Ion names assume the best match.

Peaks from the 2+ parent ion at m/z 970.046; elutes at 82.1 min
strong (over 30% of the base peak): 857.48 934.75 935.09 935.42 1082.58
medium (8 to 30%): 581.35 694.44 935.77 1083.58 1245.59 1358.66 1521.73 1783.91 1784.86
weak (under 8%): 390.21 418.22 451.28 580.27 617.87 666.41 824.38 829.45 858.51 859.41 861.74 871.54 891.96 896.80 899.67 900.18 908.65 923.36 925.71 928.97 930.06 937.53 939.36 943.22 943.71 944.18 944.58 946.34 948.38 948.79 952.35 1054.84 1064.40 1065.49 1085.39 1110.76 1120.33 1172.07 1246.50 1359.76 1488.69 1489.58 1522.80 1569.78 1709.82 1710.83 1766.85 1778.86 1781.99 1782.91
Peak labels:
mz,ion
451.28,y1
580.27,y2
871.54,y5
1082.58,y7
1245.59,y8
1358.66,y9
1521.73,y10
418.22,b1
581.35,b2
694.44,b3
857.48,b4
1488.69,b10
1065.49,y7-NH3
937.53,b5-NH3
390.21,a1
666.41,a3
829.45,a4
858.51,b4+i
1083.58,y7+i
1246.50,y8+i
1489.58,b10+i
1522.80,y10+i
Possible sequences:
1) [TMTpro]-LYLYPNSGFEK[TMTpro] - very high, 99%
Modifications: a TMTpro tag on the N-terminus and a TMTpro tag on K11; Chemical formula: C80[13C]14H141N15[15N]4O24; Matched intensity: 41%; Cleavages seen: 7 of 10; Organism: Streptomyces formicae; Precursor neutral mass: 1938.077 Da

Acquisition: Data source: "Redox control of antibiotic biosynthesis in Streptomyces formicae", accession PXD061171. The sample under study is from Streptomyces formicae. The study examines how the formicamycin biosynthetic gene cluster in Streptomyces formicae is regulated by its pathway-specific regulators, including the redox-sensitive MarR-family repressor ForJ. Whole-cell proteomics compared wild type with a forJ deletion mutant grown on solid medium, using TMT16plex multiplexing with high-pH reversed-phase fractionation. Sample details: material: whole-cell biomass; medium: SFM agar; time: 5 days growth. The peptides result from digestion with trypsin. For these measurements the instrument was Orbitrap Eclipse and fragmentation was done by CID. Fragment m/z values are accurate only to about 0.5.